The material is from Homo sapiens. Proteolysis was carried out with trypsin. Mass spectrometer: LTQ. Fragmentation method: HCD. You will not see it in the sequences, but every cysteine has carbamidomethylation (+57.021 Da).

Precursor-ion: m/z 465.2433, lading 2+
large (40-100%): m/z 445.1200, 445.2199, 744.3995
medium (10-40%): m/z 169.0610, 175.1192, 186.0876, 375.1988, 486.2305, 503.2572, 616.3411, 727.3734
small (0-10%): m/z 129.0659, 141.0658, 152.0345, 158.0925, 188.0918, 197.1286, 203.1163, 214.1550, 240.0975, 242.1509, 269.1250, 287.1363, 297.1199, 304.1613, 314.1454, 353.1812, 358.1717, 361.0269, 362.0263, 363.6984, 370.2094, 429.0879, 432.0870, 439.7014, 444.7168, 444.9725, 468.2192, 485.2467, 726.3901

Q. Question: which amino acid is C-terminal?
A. Arginine, i.e. R.

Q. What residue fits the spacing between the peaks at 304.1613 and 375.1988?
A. The observed gap, 71.0375, agrees with the residue mass of alanine (A), 71.0371.

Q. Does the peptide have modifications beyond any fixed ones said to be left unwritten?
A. No, none.

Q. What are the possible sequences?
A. GQQLQAER
Assignment confidence: almost certain
Next best: none found

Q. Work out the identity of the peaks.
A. {"y1": 175.1192, "y2": 304.1613, "y3": 375.1988, "y4": 503.2572, "y5": 616.3411, "y6": 744.3995, "b2": 186.0876, "b3": 314.1454, "y2-NH3": 287.1363, "y3-NH3": 358.1717, "y4-H2O": 485.2467, "y4-NH3": 486.2305, "y6-H2O": 726.3901, "y6-NH3": 727.3734, "y6-H2O^2+": 363.6984, "b2-NH3": 169.0610, "b3-NH3": 297.1199, "a2": 158.0925, "QL-CO internal": 214.1550, "QL internal": 242.1509, "QQL internal": 370.2094}

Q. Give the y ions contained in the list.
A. y1, y2, y3, y4, y5 and y6.

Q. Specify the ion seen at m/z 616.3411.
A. Ion: y5. m/z: 616.3411. Corresponds to the last 5 residues (LQAER), charge 1+.